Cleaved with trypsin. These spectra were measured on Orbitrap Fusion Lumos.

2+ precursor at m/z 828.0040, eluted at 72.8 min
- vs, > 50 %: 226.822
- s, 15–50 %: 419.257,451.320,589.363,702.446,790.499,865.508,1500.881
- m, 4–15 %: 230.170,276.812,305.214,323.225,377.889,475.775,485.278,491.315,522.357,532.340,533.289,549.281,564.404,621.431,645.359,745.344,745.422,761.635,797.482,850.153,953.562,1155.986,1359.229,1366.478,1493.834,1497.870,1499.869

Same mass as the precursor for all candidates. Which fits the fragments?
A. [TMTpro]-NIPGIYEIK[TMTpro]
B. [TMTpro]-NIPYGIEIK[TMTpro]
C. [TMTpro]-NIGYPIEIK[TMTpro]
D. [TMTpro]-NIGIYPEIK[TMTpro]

D

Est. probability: 99%
Peaks accounted for: y4 (790.499), b4 (702.446), y1 (451.320), b5 (865.508), b3 (589.363), b1 (419.257), intact tag (305.214), y5 (953.562), y2 (564.404), b2 (532.340)